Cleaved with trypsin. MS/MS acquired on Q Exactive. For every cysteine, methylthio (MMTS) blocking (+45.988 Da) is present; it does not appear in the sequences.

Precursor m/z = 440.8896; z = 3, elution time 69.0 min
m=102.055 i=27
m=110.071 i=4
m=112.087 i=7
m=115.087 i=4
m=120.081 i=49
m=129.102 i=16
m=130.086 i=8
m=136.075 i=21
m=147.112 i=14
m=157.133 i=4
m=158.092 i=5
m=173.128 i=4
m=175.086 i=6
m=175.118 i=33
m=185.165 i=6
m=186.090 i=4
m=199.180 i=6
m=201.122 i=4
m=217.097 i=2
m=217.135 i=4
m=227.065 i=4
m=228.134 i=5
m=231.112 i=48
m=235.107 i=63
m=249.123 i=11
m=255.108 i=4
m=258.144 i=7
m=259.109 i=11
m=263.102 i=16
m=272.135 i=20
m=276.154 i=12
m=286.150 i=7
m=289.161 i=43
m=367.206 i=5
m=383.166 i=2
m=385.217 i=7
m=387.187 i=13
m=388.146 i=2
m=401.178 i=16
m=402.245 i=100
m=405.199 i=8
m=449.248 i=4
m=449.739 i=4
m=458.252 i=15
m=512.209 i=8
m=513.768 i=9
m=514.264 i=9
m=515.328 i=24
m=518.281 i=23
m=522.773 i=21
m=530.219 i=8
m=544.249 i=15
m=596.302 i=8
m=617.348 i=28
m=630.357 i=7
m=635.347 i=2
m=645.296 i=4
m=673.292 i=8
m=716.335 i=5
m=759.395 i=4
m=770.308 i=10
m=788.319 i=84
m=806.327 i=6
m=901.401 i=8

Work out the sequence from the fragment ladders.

With a charge of 3+, the precursor at m/z 440.8896 amounts to 1319.647 Da as a neutral molecule.

The y ladder begins at 19.018 (water plus a proton) and is read from the C-terminus:
y1 175.118: +156.100 = R
y2 289.161: +114.043 = N
y3 402.245: +113.084 = L/I
y4 515.328: +113.083 = L/I
y5 630.357: +115.029 = D
y6 759.395: +129.038 = E
From the end of the y ladder to the whole peptide (MH+): 561.26 = an unresolved gap

That gives <561.26>EDLLNR; these steps do not settle the rest. Leu and Ile weigh the same, so both are written L.

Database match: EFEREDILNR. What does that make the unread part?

EFER weighs 561.255, for the gap of 561.26.
Total: 1319.647 Da calculated, 1319.647 Da from the precursor.

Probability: 0.99
Annotated peaks:
a1 102.06
imm(R-17) 112.09
imm(F) 120.08
y1-17 158.09
y1 175.12
LN internal 228.13
a2 249.12
b2-18 259.11
y2-17 272.14
ER internal 286.15
y2 289.16
RED-18 internal 383.17
y3-17 385.22
b3-18 388.15
RED internal 401.18
y3 402.25
y7-18^2 449.25
y7-17^2 449.74
y7^2 458.25
y8-18^2 513.77
y8-17^2 514.26
y4 515.33
y8^2 522.77
ERED internal 530.22
b4-18 544.25
y9^2 596.30
y5 630.36
b5-18 673.29
y6 759.40
b6-18 788.32
b6 806.33
b7-18 901.40